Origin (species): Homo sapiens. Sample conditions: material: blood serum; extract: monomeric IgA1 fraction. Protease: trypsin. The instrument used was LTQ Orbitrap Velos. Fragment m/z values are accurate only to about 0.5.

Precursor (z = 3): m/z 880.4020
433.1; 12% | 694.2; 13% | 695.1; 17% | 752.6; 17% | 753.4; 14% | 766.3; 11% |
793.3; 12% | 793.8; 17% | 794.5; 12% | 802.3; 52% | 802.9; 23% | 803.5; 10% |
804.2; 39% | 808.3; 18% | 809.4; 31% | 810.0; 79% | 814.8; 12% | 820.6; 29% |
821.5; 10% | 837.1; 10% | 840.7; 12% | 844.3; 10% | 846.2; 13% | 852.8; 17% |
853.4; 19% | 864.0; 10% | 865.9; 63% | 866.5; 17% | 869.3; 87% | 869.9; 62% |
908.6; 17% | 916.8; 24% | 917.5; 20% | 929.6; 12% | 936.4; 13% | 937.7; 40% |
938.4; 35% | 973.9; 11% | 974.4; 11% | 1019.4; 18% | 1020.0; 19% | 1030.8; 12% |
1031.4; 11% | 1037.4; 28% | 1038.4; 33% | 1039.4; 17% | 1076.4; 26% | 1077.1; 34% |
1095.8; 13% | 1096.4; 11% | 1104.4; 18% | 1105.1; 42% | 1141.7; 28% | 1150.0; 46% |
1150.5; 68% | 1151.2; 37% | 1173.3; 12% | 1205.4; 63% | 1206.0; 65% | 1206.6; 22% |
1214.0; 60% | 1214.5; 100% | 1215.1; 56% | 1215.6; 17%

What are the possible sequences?
NVQFNYPHTSVTDVTQNNFHNY (very strong, 99%)

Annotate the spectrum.
433.1 (y3), 694.2 (y5), 695.1 (b12(2+)), 752.6 (b13(2+)), 766.3 (b6), 802.3 (b14(2+)), 808.3 (y6), 820.6 (y14(2+)), 916.8 (b16(2+)), 936.4 (y7), 937.7 (y16(2+)), 1019.4 (y8-18 or y17(2+)), 1030.8 (b18(2+)), 1037.4 (y8), 1076.4 (y18(2+)), 1104.4 (b19(2+)), 1150.0 (y19(2+)), 1214.0 (y20(2+))

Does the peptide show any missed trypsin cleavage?
Zero.